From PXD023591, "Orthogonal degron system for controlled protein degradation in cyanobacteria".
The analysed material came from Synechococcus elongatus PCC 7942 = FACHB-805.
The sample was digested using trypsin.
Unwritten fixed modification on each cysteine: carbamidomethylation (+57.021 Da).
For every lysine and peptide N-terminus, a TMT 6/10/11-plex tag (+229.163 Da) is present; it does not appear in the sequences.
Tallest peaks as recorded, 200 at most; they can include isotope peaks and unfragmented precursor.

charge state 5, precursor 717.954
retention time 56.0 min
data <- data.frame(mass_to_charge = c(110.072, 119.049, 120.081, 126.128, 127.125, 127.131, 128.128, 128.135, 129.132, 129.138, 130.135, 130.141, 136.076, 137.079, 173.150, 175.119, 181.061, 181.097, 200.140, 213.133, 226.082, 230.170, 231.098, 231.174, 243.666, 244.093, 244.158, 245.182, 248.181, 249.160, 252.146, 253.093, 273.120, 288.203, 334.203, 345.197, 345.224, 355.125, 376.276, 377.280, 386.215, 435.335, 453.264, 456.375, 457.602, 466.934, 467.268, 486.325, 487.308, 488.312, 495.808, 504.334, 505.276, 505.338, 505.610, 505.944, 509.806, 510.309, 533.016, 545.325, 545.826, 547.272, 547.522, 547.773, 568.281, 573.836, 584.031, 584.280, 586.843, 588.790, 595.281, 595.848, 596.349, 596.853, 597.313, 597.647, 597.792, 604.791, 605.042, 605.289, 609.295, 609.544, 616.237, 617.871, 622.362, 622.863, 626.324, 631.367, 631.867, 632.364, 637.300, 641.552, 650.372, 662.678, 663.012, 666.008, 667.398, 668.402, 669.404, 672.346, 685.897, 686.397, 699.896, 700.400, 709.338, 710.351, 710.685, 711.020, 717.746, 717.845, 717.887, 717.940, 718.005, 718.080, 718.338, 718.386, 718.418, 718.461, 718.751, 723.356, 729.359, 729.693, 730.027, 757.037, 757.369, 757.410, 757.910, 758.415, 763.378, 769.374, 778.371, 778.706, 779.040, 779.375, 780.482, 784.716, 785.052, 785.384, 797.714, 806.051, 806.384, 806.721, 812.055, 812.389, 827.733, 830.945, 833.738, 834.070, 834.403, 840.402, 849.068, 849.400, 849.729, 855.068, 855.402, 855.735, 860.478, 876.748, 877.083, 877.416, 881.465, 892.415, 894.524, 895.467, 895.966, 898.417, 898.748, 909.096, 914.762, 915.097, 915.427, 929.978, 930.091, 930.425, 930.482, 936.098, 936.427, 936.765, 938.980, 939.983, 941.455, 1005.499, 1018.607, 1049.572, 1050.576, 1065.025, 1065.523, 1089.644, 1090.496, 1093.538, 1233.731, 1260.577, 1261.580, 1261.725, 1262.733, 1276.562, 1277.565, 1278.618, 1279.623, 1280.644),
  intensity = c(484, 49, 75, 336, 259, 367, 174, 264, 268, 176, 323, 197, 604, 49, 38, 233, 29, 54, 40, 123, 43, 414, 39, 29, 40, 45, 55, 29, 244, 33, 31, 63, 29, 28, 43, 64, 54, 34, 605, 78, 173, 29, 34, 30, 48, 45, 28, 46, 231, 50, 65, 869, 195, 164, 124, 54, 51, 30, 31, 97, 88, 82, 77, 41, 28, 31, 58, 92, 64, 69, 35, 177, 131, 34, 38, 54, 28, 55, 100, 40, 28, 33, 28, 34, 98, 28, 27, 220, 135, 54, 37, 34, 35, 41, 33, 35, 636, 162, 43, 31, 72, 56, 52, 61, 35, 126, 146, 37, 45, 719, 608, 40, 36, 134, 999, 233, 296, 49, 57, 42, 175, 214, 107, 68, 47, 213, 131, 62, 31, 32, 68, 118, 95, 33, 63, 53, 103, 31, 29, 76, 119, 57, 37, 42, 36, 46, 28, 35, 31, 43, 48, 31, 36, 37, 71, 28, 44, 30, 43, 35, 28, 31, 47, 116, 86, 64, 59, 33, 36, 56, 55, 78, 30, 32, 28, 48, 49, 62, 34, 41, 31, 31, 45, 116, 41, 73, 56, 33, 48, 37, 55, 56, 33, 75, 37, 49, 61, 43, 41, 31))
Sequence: RIWYGIATAHDFESHDGM(+15.99)TEENLYQK, 99%
Formula: C154[13C]8H239N39[15N]2O49S; Calculated monoisotopic mass: 3584.7400 Da; Intensity explained: 58%; Bond coverage: 20 of 25; Species: Synechococcus elongatus
What each peak is: imm. H at 110.072 | imm. F at 120.081 | reporter ion at 126.128 | reporter ion at 127.125 | reporter ion at 127.131 | reporter ion at 128.128 | reporter ion at 128.135 | reporter ion at 129.132 | reporter ion at 129.138 | reporter ion at 130.135 | reporter ion at 130.141 | imm. Y at 136.076 | imm. Y isotope at 137.079 | int. EN-H2O at 226.082 | tag ion at 230.170 | int. TE at 231.098 | tag ion isotope at 231.174 | int. EN at 244.093 | y2-NH3(2+) at 244.158 | int. HD at 253.093 | y3(2+) at 334.203 | y1 at 376.276 | y1 isotope at 377.280 | b5(2+) at 453.264 | b10(3+) at 466.934 | b10(3+) isotope at 467.268 | y2-H2O at 486.325 | y2-NH3 at 487.308 | y2-NH3 isotope at 488.312 | y2 at 504.334 | b11(3+) at 505.276 | y2 isotope at 505.338 | b11(3+) isotope at 505.610 | b11(3+) 2nd isotope at 505.944 | b6(2+) at 509.806 | b6(2+) isotope at 510.309 | b7(2+) at 545.325 | b7(2+) isotope at 545.826 | b8-H2O(2+) at 586.843 | b8(2+) at 595.848 | b8(2+) isotope at 596.349 | b8(2+) 2nd isotope at 596.853 | b13(3+) at 597.313 | b13(3+) isotope at 597.647 | b9-H2O(2+) at 622.362 | b9-H2O(2+) isotope at 622.863 | b14(3+) at 626.324 | b9(2+) at 631.367 | b9(2+) isotope at 631.867 | b9(2+) 2nd isotope at 632.364 | y3-NH3 at 650.372 | y3 at 667.398 | y3 isotope at 668.402 | y3 2nd isotope at 669.404 | b10(2+) at 699.896 | b10(2+) isotope at 700.400 | b16(3+) at 710.351 | b16(3+) isotope at 710.685 | b16(3+) 2nd isotope at 711.020 | y10(2+) at 729.359 | b11(2+) at 757.410 | b11(2+) isotope at 757.910 | b11(2+) 2nd isotope at 758.415 | b18(3+) at 778.371 | b18(3+) isotope at 778.706 | b18(3+) 2nd isotope at 779.040 | b18(3+) 3rd isotope at 779.375 | y4 at 780.482 | b19(3+) at 812.055 | b19(3+) isotope at 812.389 | b12(2+) at 830.945 | b20(3+) at 855.068 | y12(2+) at 855.402 | y5 at 894.524 | b13(2+) at 895.467 | b13(2+) isotope at 895.966 | b14-H2O(2+) at 929.978 | b14-H2O(2+) isotope at 930.482 | b22(3+) at 936.098 | b22(3+) isotope at 936.427 | b22(3+) 2nd isotope at 936.765 | b14(2+) at 938.980 | b6 at 1018.607 | b16(2+) at 1065.025 | b16(2+) isotope at 1065.523 | b7 at 1089.644 | b17(2+) at 1093.538 | a9 at 1233.731 | b9 at 1261.725 | b9 isotope at 1262.733